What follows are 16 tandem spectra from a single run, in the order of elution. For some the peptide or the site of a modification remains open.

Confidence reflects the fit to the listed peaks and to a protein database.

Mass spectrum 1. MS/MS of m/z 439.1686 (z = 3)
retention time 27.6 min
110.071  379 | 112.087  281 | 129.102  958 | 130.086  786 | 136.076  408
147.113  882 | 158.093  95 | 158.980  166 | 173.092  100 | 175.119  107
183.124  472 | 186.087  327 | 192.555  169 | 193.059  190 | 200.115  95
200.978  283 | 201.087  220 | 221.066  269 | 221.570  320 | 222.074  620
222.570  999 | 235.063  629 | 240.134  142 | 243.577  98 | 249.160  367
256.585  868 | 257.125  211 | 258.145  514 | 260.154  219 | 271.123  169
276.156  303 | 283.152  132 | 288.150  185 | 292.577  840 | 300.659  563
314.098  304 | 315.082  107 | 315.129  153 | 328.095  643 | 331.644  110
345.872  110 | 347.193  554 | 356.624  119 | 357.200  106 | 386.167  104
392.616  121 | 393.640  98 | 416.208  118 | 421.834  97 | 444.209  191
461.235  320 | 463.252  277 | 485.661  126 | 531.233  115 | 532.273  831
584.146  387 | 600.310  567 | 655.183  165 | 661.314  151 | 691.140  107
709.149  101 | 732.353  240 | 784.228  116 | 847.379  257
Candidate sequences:
1) MRQDAEANAEK and an iron(III) ion in place of three protons (+52.911 Da), position not fixed by the fragments: 0.90
Organism: Dehalobacter restrictus
Fragment ions: 147.113 y1, 276.156 y2, 347.193 y3, 461.235 y4, 532.273 y5, 661.314 y6, 732.353 y7, 288.150 b2, 416.208 b3, 584.146 b4, 292.577 b4++, 655.183 b5, 328.095 b5++, 784.228 b6, 392.616 b6++, 129.102 y1-H2O, 130.086 y1-NH3, 258.145 y2-H2O, 444.209 y4-NH3, 271.123 b2-NH3, 260.154 a2, 257.125 ANA internal, 315.129 EAN internal, 386.167 AEAN internal, 112.087 R-NH3 immonium

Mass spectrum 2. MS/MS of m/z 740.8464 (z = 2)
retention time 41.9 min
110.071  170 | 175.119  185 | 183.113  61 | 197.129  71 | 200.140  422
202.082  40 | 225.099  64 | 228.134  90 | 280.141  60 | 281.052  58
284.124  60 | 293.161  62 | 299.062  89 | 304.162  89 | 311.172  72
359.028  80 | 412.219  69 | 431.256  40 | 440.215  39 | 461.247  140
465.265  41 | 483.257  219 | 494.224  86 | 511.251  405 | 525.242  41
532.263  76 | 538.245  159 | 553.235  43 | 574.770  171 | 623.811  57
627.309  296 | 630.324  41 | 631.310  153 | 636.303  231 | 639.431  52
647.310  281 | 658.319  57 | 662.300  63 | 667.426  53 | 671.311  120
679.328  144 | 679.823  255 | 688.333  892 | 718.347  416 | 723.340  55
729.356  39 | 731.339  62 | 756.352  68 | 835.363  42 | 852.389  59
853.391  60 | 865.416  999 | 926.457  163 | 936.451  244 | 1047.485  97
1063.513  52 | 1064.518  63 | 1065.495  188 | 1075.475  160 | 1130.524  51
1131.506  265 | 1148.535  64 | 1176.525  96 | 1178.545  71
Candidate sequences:
1) NSVDHGIEPPEER at M+2: 0.90
Formula: C61H95N19O24 | Organism: Dehalobacter restrictus
Fragment ions: 175.119 y1, 304.162 y2, 627.309 y5, 756.352 y6, 926.457 y8, 1063.513 y9, 532.263 y9++, 1178.545 y10, 202.082 b2, 553.235 b5, 723.340 b7, 852.389 b8, 284.124 b3-NH3, 835.363 b8-NH3, 525.242 a5, 731.339 parent-NH3++, 110.071 H immonium, 853.391 b8 isotope, 1064.518 y9 isotope

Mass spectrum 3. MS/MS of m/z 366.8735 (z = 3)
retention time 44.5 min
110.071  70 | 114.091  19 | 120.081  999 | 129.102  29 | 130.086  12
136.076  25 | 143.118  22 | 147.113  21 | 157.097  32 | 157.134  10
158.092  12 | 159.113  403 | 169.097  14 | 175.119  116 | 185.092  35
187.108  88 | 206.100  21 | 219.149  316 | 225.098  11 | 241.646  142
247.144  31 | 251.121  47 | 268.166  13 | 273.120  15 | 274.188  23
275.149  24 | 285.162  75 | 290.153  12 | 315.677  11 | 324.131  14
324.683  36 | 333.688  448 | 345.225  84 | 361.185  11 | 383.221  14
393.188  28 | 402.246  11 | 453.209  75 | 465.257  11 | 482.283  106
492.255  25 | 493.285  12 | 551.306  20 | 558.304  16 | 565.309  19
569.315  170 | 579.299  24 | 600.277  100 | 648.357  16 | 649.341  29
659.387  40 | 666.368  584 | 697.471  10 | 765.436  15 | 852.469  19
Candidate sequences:
1) FVSVPSHAVR: 0.99
Formula: C50H79N15O13 | Error: +0.4 ppm | Organism: Dehalobacter restrictus
Fragment ions: 175.119 y1, 274.188 y2, 345.225 y3, 482.283 y4, 241.646 y4++, 569.315 y5, 285.162 y5++, 666.368 y6, 333.688 y6++, 765.436 y7, 383.221 y7++, 852.469 y8, 247.144 b2, 158.092 y1-NH3, 465.257 y4-NH3, 551.306 y5-H2O, 648.357 y6-H2O, 649.341 y6-NH3, 324.683 y6-H2O++, 219.149 a2, 157.097 PS-CO internal, 159.113 VS-CO internal, 169.097 VS-H2O internal, 185.092 PS internal, 187.108 VS internal, 225.098 SH internal, 393.188 PSHA internal, 492.255 PSHAV internal, 110.071 H immonium, 120.081 F immonium

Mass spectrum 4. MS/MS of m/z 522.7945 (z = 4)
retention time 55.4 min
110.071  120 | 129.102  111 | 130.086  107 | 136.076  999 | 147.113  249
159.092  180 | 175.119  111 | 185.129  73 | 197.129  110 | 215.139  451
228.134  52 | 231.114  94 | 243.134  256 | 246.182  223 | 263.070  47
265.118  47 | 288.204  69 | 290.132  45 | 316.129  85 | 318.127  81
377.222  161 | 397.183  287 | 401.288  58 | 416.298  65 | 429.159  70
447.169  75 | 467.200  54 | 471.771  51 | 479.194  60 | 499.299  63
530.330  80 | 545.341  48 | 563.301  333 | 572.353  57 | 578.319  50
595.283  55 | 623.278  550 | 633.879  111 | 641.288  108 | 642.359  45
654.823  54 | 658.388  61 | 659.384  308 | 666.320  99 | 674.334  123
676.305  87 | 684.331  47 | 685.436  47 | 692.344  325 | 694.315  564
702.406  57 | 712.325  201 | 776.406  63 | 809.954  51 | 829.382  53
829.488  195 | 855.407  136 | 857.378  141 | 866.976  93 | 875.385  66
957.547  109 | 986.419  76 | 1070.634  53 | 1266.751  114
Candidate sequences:
1) LEINSQHPVIQGINELRK: 0.99
Formula: C91H154N28O28 | Error: +0.1 ppm | Organism: Dehalobacter restrictus
Fragment ions: 147.113 y1, 416.298 y3, 545.341 y4, 659.384 y5, 829.488 y7, 957.547 y8, 1070.634 y9, 1266.751 y11, 633.879 y11++, 702.406 y12++, 809.954 y14++, 866.976 y15++, 578.319 y15+++, 243.134 b2, 129.102 y1-H2O, 130.086 y1-NH3, 642.359 y5-NH3, 215.139 a2, 467.200 NSQH internal, 110.071 H immonium

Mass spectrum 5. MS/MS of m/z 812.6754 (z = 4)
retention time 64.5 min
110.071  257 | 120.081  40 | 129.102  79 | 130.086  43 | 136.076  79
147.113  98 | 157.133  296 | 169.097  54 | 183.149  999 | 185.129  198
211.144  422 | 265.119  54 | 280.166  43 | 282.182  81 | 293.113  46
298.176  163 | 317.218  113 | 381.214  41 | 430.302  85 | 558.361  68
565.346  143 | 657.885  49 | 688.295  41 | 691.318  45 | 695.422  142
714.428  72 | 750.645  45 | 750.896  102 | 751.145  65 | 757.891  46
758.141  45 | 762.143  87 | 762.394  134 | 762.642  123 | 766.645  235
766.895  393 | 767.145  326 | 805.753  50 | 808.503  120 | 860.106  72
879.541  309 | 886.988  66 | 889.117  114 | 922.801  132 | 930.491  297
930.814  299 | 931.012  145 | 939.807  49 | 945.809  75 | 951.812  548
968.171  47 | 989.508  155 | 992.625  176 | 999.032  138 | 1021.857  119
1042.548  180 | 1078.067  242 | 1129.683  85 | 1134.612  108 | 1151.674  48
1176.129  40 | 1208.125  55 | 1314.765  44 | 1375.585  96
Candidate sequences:
1) LAPLSTSYM[Oxidation]IASHSSEELGQHLALHQLGLK: 0.99
Formula: C143H231N39O45S | Error: +0.6 ppm | Organism: Dehalobacter restrictus
Fragment ions: 147.113 y1, 317.218 y3, 430.302 y4, 558.361 y5, 695.422 y6, 808.503 y7, 879.541 y8, 992.625 y9, 1129.683 y10, 565.346 y10++, 1314.765 y12, 657.885 y12++, 714.428 y13++, 886.988 y16++, 999.032 y18++, 1042.548 y19++, 1078.067 y20++, 1134.612 y21++, 1208.125 y22++, 805.753 y22+++, 860.106 y23+++, 889.117 y24+++, 922.801 y25+++, 951.812 y26+++, 989.508 y27+++, 1021.857 y28+++, 766.645 y28++++, 185.129 b2, 282.182 b3, 129.102 y1-H2O, 130.086 y1-NH3, 1176.129 y22-CH4SO++, 157.133 a2, 169.097 AP internal, 183.149 PL-CO internal, 211.144 PL internal, 280.166 PLS-H2O internal, 298.176 PLS internal, 110.071 H immonium, 136.076 Y immonium, 766.895 y28++++ isotope, 767.145 y28++++ 2nd isotope

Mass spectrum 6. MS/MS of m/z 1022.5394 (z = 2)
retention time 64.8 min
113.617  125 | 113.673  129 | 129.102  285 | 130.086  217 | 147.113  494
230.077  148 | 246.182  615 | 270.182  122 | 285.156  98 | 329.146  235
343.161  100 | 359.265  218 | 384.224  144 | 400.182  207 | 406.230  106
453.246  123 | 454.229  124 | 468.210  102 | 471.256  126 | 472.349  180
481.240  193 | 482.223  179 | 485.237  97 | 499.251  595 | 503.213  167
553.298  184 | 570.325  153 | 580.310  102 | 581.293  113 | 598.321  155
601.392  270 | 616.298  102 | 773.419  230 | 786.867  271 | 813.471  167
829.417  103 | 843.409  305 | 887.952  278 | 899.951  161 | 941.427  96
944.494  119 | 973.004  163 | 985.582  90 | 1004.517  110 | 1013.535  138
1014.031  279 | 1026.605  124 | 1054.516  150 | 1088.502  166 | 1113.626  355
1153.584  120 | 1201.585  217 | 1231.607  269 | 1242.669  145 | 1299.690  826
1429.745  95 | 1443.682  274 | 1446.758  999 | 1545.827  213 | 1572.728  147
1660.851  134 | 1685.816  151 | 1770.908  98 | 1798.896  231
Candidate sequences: no reliable match

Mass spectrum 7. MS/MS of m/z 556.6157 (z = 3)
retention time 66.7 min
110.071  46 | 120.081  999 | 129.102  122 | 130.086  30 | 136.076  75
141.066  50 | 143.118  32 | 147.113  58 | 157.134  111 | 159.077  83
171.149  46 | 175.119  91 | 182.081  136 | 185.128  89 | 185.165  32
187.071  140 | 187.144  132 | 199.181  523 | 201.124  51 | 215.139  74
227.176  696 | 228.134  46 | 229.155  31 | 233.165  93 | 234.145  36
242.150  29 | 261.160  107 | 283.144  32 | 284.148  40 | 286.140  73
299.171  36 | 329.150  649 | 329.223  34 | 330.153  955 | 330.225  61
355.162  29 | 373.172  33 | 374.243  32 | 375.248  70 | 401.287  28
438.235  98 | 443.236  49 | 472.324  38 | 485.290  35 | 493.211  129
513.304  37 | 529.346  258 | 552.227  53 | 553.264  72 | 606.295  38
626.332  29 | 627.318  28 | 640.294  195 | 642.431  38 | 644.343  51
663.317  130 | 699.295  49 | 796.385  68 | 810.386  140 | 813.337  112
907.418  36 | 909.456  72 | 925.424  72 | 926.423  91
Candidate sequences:
1) TLLANMVEGVSN[Deamidated]GFSK: 0.99
Formula: C72H118N18O25S | Error: +1.0 ppm | Organism: Dehalobacter restrictus
Fragment ions: 147.113 y1, 234.145 y2, 438.235 y4, 553.264 y5, 640.294 y6, 796.385 y8, 925.424 y9, 215.139 b2, 513.304 b5, 644.343 b6, 129.102 y1-H2O, 130.086 y1-NH3, 907.418 y9-H2O, 626.332 b6-H2O, 627.318 b6-NH3, 187.144 a2, 286.140 VEG internal, 299.171 LAN internal, 373.172 EGVS internal, 120.081 F immonium

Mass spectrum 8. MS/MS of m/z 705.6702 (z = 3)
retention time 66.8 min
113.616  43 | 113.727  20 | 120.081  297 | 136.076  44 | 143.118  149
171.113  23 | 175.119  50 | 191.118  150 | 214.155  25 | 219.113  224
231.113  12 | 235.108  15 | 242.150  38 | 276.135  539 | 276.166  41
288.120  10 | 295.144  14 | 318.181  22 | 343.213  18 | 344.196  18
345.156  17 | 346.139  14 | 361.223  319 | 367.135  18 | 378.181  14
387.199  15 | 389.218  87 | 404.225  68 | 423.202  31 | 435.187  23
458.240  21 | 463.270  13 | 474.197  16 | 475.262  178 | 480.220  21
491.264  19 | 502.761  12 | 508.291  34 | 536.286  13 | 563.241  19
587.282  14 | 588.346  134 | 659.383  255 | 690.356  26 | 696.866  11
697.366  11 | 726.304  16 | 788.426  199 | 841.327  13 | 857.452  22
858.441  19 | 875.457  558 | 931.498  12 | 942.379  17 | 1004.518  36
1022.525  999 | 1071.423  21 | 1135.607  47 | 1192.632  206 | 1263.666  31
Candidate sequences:
1) N[Deamidated]HNIPLLQIETDYSDADR: 0.50
2) NHN[Deamidated]IPLLQIETDYSDADR: 0.40
Too few site-determining ions to place the modification firmly.
Organism: Dehalobacter restrictus
Fragment ions under the best match: 175.119 y1, 563.241 y5, 726.304 y6, 841.327 y7, 942.379 y8, 1071.423 y9, 367.135 b3, 480.220 b4, 690.356 b6, 931.498 b8, 136.076 Y immonium

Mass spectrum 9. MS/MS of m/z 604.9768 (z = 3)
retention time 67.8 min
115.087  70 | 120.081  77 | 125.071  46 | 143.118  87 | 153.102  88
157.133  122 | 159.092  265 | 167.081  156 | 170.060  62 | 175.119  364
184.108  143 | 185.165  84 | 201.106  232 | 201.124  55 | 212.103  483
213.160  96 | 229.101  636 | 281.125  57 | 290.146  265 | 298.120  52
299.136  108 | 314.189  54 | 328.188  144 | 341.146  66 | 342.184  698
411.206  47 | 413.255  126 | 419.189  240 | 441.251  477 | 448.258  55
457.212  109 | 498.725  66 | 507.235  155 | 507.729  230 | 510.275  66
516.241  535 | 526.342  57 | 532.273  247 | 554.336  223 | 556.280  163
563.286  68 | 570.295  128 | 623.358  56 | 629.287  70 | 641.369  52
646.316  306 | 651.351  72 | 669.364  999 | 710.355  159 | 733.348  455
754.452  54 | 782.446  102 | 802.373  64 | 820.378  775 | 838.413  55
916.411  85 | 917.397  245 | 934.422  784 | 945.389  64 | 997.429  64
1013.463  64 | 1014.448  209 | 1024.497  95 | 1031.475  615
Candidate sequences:
1) PMIVLDIPNSSNLEDR: 0.99
Formula: C77H129N21O27S | Error: -0.1 ppm | Organism: Dehalobacter restrictus
Fragment ions: 175.119 y1, 290.146 y2, 419.189 y3, 532.273 y4, 646.316 y5, 733.348 y6, 820.378 y7, 934.422 y8, 1031.475 y9, 516.241 y9++, 229.101 b2, 342.184 b3, 441.251 b4, 554.336 b5, 669.364 b6, 782.446 b7, 629.287 y5-NH3, 802.373 y7-H2O, 916.411 y8-H2O, 917.397 y8-NH3, 1013.463 y9-H2O, 1014.448 y9-NH3, 507.235 y9-H2O++, 507.729 y9-NH3++, 651.351 b6-H2O, 201.106 a2, 314.189 a3, 413.255 a4, 526.342 a5, 641.369 a6, 754.452 a7, 184.108 PN-CO internal, 185.165 IV-CO internal, 212.103 PN internal, 213.160 IV internal, 281.125 PNS-H2O internal, 299.136 PNS internal, 328.188 VLD internal

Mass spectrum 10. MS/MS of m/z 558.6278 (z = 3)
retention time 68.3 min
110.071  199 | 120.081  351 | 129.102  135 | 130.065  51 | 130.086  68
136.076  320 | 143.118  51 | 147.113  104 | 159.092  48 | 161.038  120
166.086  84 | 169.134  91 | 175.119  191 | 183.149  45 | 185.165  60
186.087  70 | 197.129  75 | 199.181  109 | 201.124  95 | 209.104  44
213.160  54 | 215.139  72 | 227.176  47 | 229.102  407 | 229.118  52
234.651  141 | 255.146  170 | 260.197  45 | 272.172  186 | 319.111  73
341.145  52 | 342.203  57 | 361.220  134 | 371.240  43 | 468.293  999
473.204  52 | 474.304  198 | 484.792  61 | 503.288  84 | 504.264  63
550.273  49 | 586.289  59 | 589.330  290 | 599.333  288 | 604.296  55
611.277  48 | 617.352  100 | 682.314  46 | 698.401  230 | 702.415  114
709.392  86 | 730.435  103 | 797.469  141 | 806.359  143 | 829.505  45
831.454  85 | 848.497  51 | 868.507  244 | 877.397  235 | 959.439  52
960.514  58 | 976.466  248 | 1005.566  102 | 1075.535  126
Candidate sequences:
1) C[Pyro-carbamidomethyl]IANNLHAVVMPVPR: 0.70
2) another sequence or form: 0.30
Fragment ions: 175.119 y1, 272.172 y2, 371.240 y3, 468.293 y4, 234.651 y4++, 599.333 y5, 698.401 y6, 797.469 y7, 868.507 y8, 1005.566 y9, 503.288 y9++, 709.392 y13++, 806.359 b7, 877.397 b8, 976.466 b9, 1075.535 b10, 255.146 y2-NH3, 959.439 b9-NH3, 229.102 a2, 169.134 PV-CO internal, 186.087 AN internal, 197.129 PV internal, 209.104 HA internal, 110.071 H immonium

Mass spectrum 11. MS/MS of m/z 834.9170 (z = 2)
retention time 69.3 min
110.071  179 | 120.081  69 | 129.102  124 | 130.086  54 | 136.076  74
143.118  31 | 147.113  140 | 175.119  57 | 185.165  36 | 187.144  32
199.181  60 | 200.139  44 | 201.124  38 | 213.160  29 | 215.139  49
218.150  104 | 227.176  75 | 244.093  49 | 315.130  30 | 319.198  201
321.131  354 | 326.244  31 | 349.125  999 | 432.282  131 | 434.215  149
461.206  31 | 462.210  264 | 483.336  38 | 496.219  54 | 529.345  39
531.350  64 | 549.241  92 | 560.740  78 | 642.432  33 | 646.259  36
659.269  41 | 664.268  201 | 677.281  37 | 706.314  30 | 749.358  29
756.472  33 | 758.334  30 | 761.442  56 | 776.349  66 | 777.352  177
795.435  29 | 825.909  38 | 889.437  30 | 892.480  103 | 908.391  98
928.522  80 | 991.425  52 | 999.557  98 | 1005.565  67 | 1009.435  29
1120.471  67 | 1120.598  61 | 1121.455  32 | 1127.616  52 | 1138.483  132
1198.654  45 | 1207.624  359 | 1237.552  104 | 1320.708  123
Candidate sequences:
1) N[Ammonia-loss]NHISDIMTEVITAK: 0.35
2) NN[Ammonia-loss]HISDIMTEVITAK: 0.35
3) another sequence or form: 0.30
Too few site-determining ions to place the modification firmly.
Fragment ions under the best match: 147.113 y1, 218.150 y2, 319.198 y3, 432.282 y4, 531.350 y5, 761.442 y7, 892.480 y8, 1005.565 y9, 1120.598 y10, 1207.624 y11, 1320.708 y12, 349.125 b3, 462.210 b4, 549.241 b5, 664.268 b6, 777.352 b7, 908.391 b8, 1009.435 b9, 1138.483 b10, 1237.552 b11, 129.102 y1-H2O, 130.086 y1-NH3, 200.139 y2-H2O, 201.124 y2-NH3, 646.259 b6-H2O, 991.425 b9-H2O, 496.219 b9-H2O++, 1120.471 b10-H2O, 1121.455 b10-NH3, 560.740 b10-H2O++, 321.131 a3, 434.215 a4, 749.358 a7, 825.909 parent-H2O++, 185.165 VI-CO internal, 187.144 IT-CO internal, 213.160 VI internal, 215.139 IT internal, 461.206 DIMT internal, 110.071 H immonium

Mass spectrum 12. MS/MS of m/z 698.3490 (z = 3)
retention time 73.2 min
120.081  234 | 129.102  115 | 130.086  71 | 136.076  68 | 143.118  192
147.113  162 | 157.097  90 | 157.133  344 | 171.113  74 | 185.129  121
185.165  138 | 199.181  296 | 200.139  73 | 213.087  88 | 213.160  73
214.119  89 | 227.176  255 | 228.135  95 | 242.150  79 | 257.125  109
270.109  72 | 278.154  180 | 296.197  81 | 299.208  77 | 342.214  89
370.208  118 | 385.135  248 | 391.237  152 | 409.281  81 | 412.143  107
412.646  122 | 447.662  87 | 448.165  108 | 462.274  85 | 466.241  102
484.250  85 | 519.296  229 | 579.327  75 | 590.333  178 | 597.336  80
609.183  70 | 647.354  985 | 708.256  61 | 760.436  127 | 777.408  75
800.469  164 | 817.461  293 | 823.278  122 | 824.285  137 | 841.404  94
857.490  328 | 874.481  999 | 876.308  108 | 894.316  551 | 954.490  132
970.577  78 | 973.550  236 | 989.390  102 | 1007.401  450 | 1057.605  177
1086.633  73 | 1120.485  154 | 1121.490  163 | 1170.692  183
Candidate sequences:
1) ALGGEQVDAILVGGIGAGALMK + an iron(III) ion in place of three protons (+52.911 Da) (site open): 0.90
Organism: Dehalobacter restrictus
Fragment ions: 147.113 y1, 278.154 y2, 391.237 y3, 462.274 y4, 519.296 y5, 590.333 y6, 647.354 y7, 760.436 y8, 817.461 y9, 874.481 y10, 973.550 y11, 1086.633 y12, 185.129 b2, 242.150 b3, 609.183 b6, 708.256 b7, 823.278 b8, 894.316 b9, 1007.401 b10, 1120.485 b11, 129.102 y1-H2O, 130.086 y1-NH3, 876.308 b9-H2O, 989.390 b10-H2O, 157.133 a2, 143.118 LG-CO internal, 157.097 VG internal, 171.113 LG internal, 185.165 LV-CO internal, 199.181 IL-CO internal, 200.139 QV-CO internal, 213.160 LV internal, 214.119 VGG internal, 227.176 IL internal, 228.135 QV internal, 257.125 GAGA internal, 1121.490 b11 isotope

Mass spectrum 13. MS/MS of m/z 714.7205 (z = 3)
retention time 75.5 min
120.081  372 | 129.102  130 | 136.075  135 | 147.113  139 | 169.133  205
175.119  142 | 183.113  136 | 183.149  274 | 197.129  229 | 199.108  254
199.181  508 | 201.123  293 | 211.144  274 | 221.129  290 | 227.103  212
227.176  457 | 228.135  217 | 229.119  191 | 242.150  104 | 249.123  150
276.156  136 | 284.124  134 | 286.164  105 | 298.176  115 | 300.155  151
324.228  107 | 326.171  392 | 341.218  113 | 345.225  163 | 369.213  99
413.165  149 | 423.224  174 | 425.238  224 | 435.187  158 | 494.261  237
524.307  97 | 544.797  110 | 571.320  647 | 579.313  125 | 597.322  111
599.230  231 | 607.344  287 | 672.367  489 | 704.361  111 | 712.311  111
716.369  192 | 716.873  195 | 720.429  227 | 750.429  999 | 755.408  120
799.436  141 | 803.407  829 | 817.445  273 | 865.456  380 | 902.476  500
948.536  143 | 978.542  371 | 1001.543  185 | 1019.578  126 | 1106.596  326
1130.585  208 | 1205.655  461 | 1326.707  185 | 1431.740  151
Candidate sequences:
1) EVASPIIPEGEADIILAFEK at M+1: 0.99
Formula: C98H157N21O32 | Organism: Dehalobacter restrictus
Fragment ions: 147.113 y1, 276.156 y2, 423.224 y3, 494.261 y4, 607.344 y5, 720.429 y6, 948.536 y8, 1019.578 y9, 1431.740 y13, 716.369 y13++, 229.119 b2, 300.155 b3, 597.322 b6, 129.102 y1-H2O, 579.313 b6-H2O, 201.123 a2, 284.124 PEG internal, 298.176 SPI internal, 324.228 PII internal, 369.213 ASPI internal, 413.165 PEGE internal, 599.230 PEGEAD internal, 120.081 F immonium, 716.873 y13++ isotope

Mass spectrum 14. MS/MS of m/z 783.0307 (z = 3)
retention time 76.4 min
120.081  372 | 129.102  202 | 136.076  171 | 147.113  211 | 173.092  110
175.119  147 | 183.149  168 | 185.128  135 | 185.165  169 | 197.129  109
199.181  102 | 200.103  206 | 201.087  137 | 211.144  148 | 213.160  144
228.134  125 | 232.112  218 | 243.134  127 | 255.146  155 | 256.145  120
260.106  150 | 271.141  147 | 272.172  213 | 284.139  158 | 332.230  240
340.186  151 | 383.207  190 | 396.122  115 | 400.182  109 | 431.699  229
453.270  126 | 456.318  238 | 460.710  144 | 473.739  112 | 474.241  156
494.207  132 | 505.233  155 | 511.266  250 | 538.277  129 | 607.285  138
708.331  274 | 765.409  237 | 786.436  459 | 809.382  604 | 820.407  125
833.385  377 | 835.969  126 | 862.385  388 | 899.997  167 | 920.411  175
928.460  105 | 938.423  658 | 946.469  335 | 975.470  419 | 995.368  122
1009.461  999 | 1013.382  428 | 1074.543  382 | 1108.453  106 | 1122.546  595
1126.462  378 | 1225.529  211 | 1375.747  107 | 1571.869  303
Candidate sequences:
1) C[Trioxidation]PFFHFADIVLAETTC[Carbamidomethyl]DGKK: 0.85
2) another sequence or form: 0.15
Formula: C104H155N25O33S2 | Error: +1.8 ppm | Organism: Dehalobacter restrictus
Fragment ions: 147.113 y1, 332.230 y3, 607.285 y5, 708.331 y6, 809.382 y7, 938.423 y8, 1009.461 y9, 505.233 y9++, 1122.546 y10, 396.122 b3, 1013.382 b8, 1126.462 b9, 1225.529 b10, 129.102 y1-H2O, 920.411 y8-H2O, 460.710 y8-H2O++, 995.368 b8-H2O, 1108.453 b9-H2O, 173.092 AE-CO internal, 185.128 LA internal, 185.165 IV-CO internal, 201.087 AE internal, 213.160 IV internal, 120.081 F immonium

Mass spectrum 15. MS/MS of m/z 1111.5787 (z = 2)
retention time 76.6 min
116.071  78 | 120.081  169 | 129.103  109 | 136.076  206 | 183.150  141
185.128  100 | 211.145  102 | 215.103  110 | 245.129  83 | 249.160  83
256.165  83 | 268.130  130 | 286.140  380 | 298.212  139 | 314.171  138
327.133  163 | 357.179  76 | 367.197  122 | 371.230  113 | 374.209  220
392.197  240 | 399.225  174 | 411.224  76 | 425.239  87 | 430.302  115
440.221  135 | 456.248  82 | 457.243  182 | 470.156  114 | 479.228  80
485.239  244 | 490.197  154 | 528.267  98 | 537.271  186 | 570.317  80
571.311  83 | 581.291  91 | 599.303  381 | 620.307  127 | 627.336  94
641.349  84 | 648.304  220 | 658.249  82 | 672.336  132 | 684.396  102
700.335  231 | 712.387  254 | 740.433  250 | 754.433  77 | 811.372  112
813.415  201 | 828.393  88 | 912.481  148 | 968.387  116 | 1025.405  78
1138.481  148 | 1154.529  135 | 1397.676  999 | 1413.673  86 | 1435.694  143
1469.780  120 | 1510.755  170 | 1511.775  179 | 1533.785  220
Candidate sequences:
1) E[Methyl]AALAELLPMQEGDFYGILK: 0.40
2) another sequence or form: 0.60
Fragment ions: 430.302 y4, 740.433 y6, 912.481 y8, 1397.676 y12, 1510.755 y13, 215.103 b2, 286.140 b3, 399.225 b4, 599.303 b6, 712.387 b7, 129.103 y1-H2O, 268.130 b3-H2O, 581.291 b6-H2O, 116.071 a1, 371.230 a4, 571.311 a6, 684.396 a7, 256.165 AAL internal, 314.171 LAE internal, 658.249 PMQEGD internal, 120.081 F immonium, 136.076 Y immonium

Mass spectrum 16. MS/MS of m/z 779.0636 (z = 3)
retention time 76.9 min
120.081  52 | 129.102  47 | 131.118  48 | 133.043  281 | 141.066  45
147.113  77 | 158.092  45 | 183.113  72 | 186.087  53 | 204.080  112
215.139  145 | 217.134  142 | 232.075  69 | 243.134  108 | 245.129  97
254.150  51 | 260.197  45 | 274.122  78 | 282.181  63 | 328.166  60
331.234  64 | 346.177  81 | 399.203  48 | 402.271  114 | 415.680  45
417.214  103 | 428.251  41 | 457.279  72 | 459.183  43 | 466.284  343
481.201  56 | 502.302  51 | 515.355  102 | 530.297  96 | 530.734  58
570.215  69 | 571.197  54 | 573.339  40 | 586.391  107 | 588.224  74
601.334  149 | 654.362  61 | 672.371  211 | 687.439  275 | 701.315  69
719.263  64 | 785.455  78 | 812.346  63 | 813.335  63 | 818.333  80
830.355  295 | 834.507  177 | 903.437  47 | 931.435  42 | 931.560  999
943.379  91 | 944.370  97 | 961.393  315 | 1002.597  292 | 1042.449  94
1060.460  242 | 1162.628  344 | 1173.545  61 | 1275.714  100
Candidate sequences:
1) LEN[Deamidated]GTNAEMVIC[Carbamidomethyl]APFTALAALK: 0.75
2) LENGTN[Deamidated]AEMVIC[Carbamidomethyl]APFTALAALK: 0.15
Too few site-determining ions to place the modification firmly.
Organism: Dehalobacter restrictus
Fragment ions under the best match: 147.113 y1, 260.197 y2, 331.234 y3, 402.271 y4, 515.355 y5, 586.391 y6, 687.439 y7, 834.507 y8, 931.560 y9, 466.284 y9++, 1002.597 y10, 1162.628 y11, 1275.714 y12, 243.134 b2, 701.315 b7, 830.355 b8, 961.393 b9, 1060.460 b10, 1173.545 b11, 129.102 y1-H2O, 457.279 y9-H2O++, 812.346 b8-H2O, 943.379 b9-H2O, 944.370 b9-NH3, 1042.449 b10-H2O, 215.139 a2, 158.092 NA-CO internal, 186.087 NA internal, 204.080 C[Carbamidomethyl]A-CO internal, 217.134 PF-CO internal, 232.075 C[Carbamidomethyl]A internal, 245.129 PF internal, 274.122 IC[Carbamidomethyl] internal, 328.166 PFT-H2O internal, 346.177 PFT internal, 417.214 APFT internal, 530.297 PFTAL internal, 601.334 PFTALA internal, 120.081 F immonium, 133.043 C(cam) immonium

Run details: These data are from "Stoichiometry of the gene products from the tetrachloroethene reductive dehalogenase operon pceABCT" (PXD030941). In terms of species, the sample is from Dehalobacter restrictus. The proteins had been digested by trypsin. Data were collected with HCD fragmentation on Orbitrap Exploris 480.